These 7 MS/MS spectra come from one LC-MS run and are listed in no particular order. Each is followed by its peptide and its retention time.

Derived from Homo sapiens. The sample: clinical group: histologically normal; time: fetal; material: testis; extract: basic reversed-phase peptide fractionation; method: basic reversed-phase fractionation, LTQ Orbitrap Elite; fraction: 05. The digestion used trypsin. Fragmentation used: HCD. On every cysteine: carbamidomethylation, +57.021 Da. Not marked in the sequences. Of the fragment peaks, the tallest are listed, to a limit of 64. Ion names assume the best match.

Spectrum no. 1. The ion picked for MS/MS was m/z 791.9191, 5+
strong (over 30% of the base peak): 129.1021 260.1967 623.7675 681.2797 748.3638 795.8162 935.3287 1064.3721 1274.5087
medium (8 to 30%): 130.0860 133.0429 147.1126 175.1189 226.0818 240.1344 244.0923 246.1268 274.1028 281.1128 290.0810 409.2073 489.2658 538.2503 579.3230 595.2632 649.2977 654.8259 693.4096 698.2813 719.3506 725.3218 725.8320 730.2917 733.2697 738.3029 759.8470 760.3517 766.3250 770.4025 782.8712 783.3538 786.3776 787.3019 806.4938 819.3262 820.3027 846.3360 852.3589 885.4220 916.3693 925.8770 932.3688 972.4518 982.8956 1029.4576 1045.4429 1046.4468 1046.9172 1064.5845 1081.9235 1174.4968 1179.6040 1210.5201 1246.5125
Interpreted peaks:
y(1) 147.11
y(2) 260.20
y(4) 489.27
y(5) 649.30
y(6) 748.36
y(7) 885.42
y(8) 972.45
y(11)^2 623.77
y(12)^2 681.28
y(13)^2 738.30
y(14)^2 795.82
y(15)^2 852.36
y(16)^2 932.37
b(4)^2 274.10
b(5) 733.27
b(6) 820.30
b(7) 935.33
b(8) 1064.37
b(10) 1274.51
b(12)^2 766.33
b(13)^2 846.34
b(17)^2 1046.92
b(17)^3 698.28
y(1)-H2O 129.10
y(1)-NH3 130.09
y(14)-NH3^2 787.30
b(15)-H2O^2 916.37
a(10) 1246.51
int NE-H2O 226.08
int NE 244.09
int EC 290.08
imm. C(cam) 133.04
Candidates: {"DCRDWSDEPIKECGTNECLDNN(+0.98)GGCSHVCNDLK": "98%"}
Recorded at 35.2 min

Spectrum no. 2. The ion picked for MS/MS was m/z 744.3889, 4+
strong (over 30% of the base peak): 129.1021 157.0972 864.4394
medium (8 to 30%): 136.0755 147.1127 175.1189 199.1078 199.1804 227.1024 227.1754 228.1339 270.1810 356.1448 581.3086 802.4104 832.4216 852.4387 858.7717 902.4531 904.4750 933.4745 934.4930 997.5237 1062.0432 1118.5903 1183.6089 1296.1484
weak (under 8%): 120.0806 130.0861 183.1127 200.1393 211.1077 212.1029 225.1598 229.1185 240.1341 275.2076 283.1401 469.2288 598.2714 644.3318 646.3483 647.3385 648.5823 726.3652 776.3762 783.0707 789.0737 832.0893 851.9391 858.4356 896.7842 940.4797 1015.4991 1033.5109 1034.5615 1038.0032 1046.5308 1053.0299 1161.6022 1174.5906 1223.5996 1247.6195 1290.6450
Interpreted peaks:
y(1) 147.11
y(2) 275.21
y(5) 647.34
y(6) 776.38
y(7) 904.48
y(8) 1033.51
y(9) 1161.60
y(9)^2 581.31
y(10) 1290.65
y(13)^2 802.41
y(14)^2 851.94
y(15)^2 933.47
y(16)^2 997.52
y(17)^2 1062.04
y(18)^2 1118.59
y(19)^3 789.07
y(20)^2 1247.62
y(20)^3 832.09
y(21)^2 1296.15
y(21)^3 864.44
y(21)^4 648.58
y(22)^3 902.45
b(1) 157.10
b(2) 270.18
b(7) 852.44
y(1)-NH3 130.09
y(8)-H2O 1015.50
y(17)-H2O^2 1053.03
y(19)-NH3^2 1174.59
a(1) 129.10
int PE-CO 199.11
int LN-CO 200.14
int NP 212.10
int PE 227.10
int LN 228.13
int PEE 356.14
int PEEI 469.23
int PEEIE 598.27
int PEEIEK 726.37
imm. Y 136.08
y(20)^3+i 832.42
Candidates: {"(+43.01)-ILNPEEIEKYVAEIEKEKEENEKK": "99%"}
Recorded at 61.5 min

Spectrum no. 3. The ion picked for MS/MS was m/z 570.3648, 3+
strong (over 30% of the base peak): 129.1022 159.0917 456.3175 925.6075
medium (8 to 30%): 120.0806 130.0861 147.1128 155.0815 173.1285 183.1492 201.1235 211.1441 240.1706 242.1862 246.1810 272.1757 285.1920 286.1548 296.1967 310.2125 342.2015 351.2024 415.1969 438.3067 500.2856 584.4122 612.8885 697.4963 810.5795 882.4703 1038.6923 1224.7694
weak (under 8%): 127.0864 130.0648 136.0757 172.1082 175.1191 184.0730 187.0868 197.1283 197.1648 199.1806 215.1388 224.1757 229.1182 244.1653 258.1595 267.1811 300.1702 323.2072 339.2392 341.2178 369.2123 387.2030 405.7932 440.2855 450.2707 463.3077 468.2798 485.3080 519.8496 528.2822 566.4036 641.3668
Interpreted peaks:
y(1) 147.11
y(2) 246.18
y(4) 456.32
y(5) 584.41
y(6) 697.50
y(7) 810.58
y(7)^2 405.79
y(8) 925.61
y(8)^2 463.31
y(9) 1038.69
y(9)^2 519.85
y(10) 1224.77
y(10)^2 612.89
b(1) 172.11
b(2) 285.19
b(4) 485.31
y(1)-H2O 129.10
y(1)-NH3 130.09
y(4)-H2O 438.31
b(2)-H2O 267.18
b(3)-NH3 369.21
b(4)-NH3 468.28
b(7)-NH3 882.47
int TV-CO 173.13
int PI-CO 183.15
int IT-H2O 197.13
int TV 201.12
int PI 211.14
int IT 215.14
int LD 229.12
int LK 242.19
int VW-CO 258.16
int WL-CO 272.18
int VW 286.15
int WL 300.17
int PIV 310.21
int LKP 339.24
int LDL 342.20
int TVW 387.20
int WLD 415.20
int ITVW 500.29
int WLDL 528.28
imm. W 159.09
Candidates: {"(+43.01)-KITVWLDLLKPIVK": "99%"}
Recorded at 73.2 min

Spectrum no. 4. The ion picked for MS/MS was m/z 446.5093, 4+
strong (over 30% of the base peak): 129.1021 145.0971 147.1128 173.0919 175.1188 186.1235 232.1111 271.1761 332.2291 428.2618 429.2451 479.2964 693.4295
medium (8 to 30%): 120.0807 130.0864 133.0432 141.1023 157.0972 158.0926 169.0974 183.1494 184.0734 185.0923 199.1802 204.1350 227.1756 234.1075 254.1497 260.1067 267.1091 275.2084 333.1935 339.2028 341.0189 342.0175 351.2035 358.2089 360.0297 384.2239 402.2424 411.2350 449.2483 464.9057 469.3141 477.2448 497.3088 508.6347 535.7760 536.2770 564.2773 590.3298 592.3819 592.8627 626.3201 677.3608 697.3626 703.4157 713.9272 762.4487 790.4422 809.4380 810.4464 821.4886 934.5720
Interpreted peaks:
y(1) 147.11
y(2) 275.21
y(3) 332.23
y(4) 479.30
y(5) 592.38
y(6) 693.43
y(7) 821.49
y(8) 934.57
y(10)^2 592.86
y(12)^2 713.93
y(13)^2 762.45
y(13)^3 508.63
b(2) 173.09
y(1)-H2O 129.10
y(1)-NH3 130.09
y(7)-H2O^2 402.24
b(15)-NH3^2 810.45
a(2) 145.10
int FGK 333.19
int PLEH 477.24
int PLEHI 590.33
int PLEHIL 703.42
imm. F 120.08
Candidates: {"TASPLEHILQTLFGKK": "99%"}
Recorded at 72.2 min

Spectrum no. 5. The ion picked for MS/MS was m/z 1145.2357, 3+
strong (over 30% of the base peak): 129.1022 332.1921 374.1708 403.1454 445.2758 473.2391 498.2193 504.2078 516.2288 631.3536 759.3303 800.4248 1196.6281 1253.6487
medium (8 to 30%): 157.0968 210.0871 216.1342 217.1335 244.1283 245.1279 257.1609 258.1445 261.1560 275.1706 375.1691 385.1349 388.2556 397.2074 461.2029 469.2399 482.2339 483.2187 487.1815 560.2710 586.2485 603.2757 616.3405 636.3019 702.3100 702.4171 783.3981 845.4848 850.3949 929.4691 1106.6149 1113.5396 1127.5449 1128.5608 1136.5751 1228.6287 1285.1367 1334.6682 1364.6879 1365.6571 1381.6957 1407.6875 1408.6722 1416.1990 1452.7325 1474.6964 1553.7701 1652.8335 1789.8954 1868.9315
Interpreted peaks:
y(2) 261.16
y(3) 332.19
y(4) 445.28
y(6) 616.34
y(8) 800.42
y(9) 929.47
y(12) 1196.63
y(13) 1253.65
y(14) 1381.70
y(15) 1452.73
y(16) 1553.77
y(17) 1652.83
y(26)^2 1285.14
y(27)^2 1334.67
y(28)^2 1416.20
b(3) 375.17
b(4) 504.21
b(5) 603.28
y(1)-H2O 129.10
y(2)-NH3 244.13
y(8)-NH3 783.40
y(14)-NH3 1364.69
y(28)-NH3^2 1407.69
b(2)-H2O 210.09
int KS 216.13
int PF-CO 217.13
int PF 245.13
int PFE 374.17
int PGLE 397.21
int PSGNI 469.24
int PFEV 473.24
int PFEVY 636.30
Candidates: {"(+43.01)-SPFEVYVDKSQGDASKVTAQGPGLEPSGNIANK": "99%"}
Recorded at 49.5 min

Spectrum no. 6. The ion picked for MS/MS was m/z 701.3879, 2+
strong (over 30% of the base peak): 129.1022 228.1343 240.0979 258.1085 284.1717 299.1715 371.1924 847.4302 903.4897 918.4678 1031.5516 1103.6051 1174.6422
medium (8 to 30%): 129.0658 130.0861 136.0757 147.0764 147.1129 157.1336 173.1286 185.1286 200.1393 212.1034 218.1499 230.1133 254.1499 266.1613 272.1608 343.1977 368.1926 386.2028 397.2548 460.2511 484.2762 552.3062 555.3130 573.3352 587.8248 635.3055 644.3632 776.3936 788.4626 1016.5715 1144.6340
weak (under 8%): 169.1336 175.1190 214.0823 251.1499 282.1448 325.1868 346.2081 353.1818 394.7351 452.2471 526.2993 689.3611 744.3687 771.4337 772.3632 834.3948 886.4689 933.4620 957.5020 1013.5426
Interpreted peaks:
y(1) 147.11
y(2) 218.15
y(3) 346.21
y(4) 460.25
y(5) 573.34
y(7) 788.46
y(7)^2 394.74
y(8) 903.49
y(8)^2 452.25
y(9) 1016.57
y(10) 1103.61
y(10)^2 552.31
y(11) 1174.64
y(11)^2 587.82
y(12)^2 644.36
b(2) 228.13
b(3) 299.17
b(4) 386.20
y(1)-H2O 129.10
y(1)-NH3 130.09
y(7)-NH3 771.43
y(8)-NH3 886.47
b(4)-H2O 368.19
a(2) 200.14
int LA-CO 157.13
int LA 185.13
int LAS-H2O 254.15
int LAS 272.16
Candidates: {"(+43.01)-ALASIDSKLNQAK": "99%"}
Recorded at 46.0 min

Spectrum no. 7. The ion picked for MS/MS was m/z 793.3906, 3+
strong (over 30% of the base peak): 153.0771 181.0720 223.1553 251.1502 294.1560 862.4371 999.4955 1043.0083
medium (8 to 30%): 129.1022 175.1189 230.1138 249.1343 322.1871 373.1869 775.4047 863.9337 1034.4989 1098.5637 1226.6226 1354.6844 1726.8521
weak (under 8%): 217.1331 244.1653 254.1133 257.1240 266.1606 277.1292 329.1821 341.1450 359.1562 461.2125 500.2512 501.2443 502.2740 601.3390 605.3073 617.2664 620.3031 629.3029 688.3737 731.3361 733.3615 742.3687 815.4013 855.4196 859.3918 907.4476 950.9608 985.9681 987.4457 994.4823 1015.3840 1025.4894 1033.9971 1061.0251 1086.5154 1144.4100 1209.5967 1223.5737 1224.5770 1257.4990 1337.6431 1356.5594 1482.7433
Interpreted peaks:
y(1) 175.12
y(5) 502.27
y(6) 601.34
y(7) 688.37
y(8) 775.40
y(9) 862.44
y(10) 999.50
y(10)^2 500.25
y(11) 1098.56
y(12) 1226.62
y(13) 1354.68
y(14) 1482.74
y(15)^2 815.40
y(16) 1726.85
y(16)^2 863.93
y(17)^2 907.45
y(18)^2 950.96
y(19)^2 994.48
y(20)^2 1043.01
b(1) 181.07
b(2) 294.16
y(12)-NH3 1209.60
y(12)-NH3^2 605.31
y(13)-NH3 1337.64
y(14)-NH3^2 733.36
y(16)-NH3^2 855.42
y(19)-NH3^2 985.97
y(20)-H2O^2 1034.00
y(20)-NH3^2 1034.50
a(1) 153.08
a(2) 266.16
int QQ 257.12
int PSSS 359.16
int PFQ 373.19
int PFQQ 501.24
int PFQQQ 629.30
Candidates: {"(+43.01)-HLPSSSPFQQQVHSSSVNAAAR": "99%"}
Recorded at 33.7 min